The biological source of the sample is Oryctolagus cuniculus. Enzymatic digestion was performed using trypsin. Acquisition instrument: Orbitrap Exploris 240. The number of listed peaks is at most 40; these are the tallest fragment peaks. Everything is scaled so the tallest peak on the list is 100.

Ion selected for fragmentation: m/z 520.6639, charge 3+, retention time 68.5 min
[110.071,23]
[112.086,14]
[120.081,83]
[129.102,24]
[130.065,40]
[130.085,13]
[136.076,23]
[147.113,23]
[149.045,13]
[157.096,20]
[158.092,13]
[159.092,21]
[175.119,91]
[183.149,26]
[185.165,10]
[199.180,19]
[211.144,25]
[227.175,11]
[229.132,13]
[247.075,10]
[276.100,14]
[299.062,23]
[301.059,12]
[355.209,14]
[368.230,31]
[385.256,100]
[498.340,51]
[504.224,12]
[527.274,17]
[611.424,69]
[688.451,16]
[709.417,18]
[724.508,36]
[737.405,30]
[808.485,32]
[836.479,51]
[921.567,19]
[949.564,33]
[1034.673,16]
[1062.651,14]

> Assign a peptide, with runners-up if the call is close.
SPWRPLVLLIPLR [0.99]

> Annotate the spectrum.
- 112.086: imm. R-NH3
- 157.096: a2
- 158.092: y1-NH3
- 159.092: imm. W
- 175.119: y1
- 183.149: internal-PL-CO
- 199.180: internal-LL-CO
- 211.144: internal-PL
- 227.175: internal-LL
- 368.230: y3-NH3
- 385.256: y3
- 498.340: y4
- 527.274: b4
- 611.424: y5
- 688.451: y11^2
- 709.417: a6
- 724.508: y6
- 737.405: b6
- 808.485: a7
- 836.479: b7
- 921.567: a8
- 949.564: b8
- 1062.651: b9

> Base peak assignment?
The signal at m/z 385.256 corresponds to y3, namely the last 3 residues (PLR), charge 1+.

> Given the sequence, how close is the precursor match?
Taking 520.6643 as the calculated m/z, the error equals -0.8 ppm.

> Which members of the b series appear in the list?
b4, b6, b7, b8 and b9.